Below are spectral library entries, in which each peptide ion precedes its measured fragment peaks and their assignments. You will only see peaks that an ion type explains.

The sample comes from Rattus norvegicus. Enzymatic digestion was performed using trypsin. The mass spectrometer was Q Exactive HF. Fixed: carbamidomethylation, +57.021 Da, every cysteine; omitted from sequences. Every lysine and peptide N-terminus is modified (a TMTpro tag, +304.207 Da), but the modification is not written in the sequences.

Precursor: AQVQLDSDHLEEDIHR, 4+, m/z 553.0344
110.071 28 immonium H
175.119 19 y1
223.155 3 int HL-CO
228.134 4 int QV
229.118 2 int LD
251.148 6 int HL
253.093 3 int DH
295.151 3 y2-NH3
305.214 7 cleaved tag
312.178 8 y2
340.125 5 int SDH
348.257 5 a1
376.251 47 b1
425.262 20 y3
455.152 6 int DSDH
476.315 8 a2
487.283 3 b2-NH3
504.310 100 b2
540.289 8 y4
575.383 6 a3
586.352 4 b3-NH3
603.378 26 b3
669.331 15 y5
731.437 8 b4
780.363 4 y6-H2O
781.351 2 y6-NH3
794.871 3 y13-H2O++
798.374 47 y6
911.458 45 y7
1048.517 33 y8
1163.547 6 y9
1232.564 5 y10-H2O
1250.576 19 y10
1347.588 7 y11-H2O
1365.603 28 y11
1460.678 4 y12-H2O
1478.687 26 y12
1588.732 3 y13-H2O
1589.721 28 y13-NH3
1606.746 3 y13
Confidence: secure

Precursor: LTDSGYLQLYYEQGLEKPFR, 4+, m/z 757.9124
120.081 15 immonium F
136.076 90 immonium Y
175.119 6 y1
214.155 5 int LQ-CO
242.150 14 int LQ
249.160 5 int YL-CO
277.155 4 int YL
305.214 6 cleaved tag
419.240 12 y3
519.346 5 b2
634.373 14 b3
703.394 5 b4-H2O
721.406 9 b4
777.423 4 y10-NH3++
778.427 91 b5
851.542 11 y4
913.495 22 a6
941.490 100 b6
980.584 4 y5
1054.574 27 b7
1150.690 20 y7
1182.633 13 b8
1261.726 7 y8-NH3
1278.750 19 y8
1295.719 8 b9
1389.776 4 y9-H2O
1407.792 27 y9
1514.826 13 precursor++
1570.855 59 y10
1716.898 4 y11-NH3
1733.918 94 y11
1828.983 5 y12-H2O
1847.002 48 y12
1957.049 4 y13-H2O
1958.035 18 y13-NH3
1975.061 22 y13
2088.147 6 y14
Confidence: secure

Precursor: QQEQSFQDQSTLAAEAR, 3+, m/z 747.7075
120.081 57 immonium F
175.119 15 y1
246.156 22 y2
305.214 29 cleaved tag
433.273 39 b1
446.235 16 y4
517.273 33 y5
561.331 45 b2
630.357 22 y6
662.380 9 a3
690.374 64 b3
731.405 36 y7
790.437 9 a4
818.434 100 b4
887.453 47 b5-H2O
905.464 50 b5
929.470 18 y9-NH3
946.494 17 y9
1052.534 20 b6
1061.522 54 y10
1172.555 16 y11-NH3
1180.593 9 b7
1189.580 30 y11
Confidence: secure

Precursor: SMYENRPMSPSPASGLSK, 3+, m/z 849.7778
305.214 50 cleaved tag
392.246 36 b1
451.320 59 y1
523.287 25 b2
538.352 66 y2
686.350 35 b3
708.458 41 y4
795.490 48 y5
815.392 59 b4
963.578 100 y7
1068.511 49 b6-NH3
1085.536 64 b6
1147.665 62 y9
1234.702 20 y10
1372.665 28 a9
1383.632 27 b9-NH3
1400.663 34 b9
1462.791 44 y12
1556.750 20 a11
1584.748 54 b11
1724.834 18 a13
1732.932 74 y14
1752.836 34 b13
1839.869 25 b14
1981.976 45 a16
2009.974 55 b16
2025.037 29 y16
2097.005 49 b17
Confidence: secure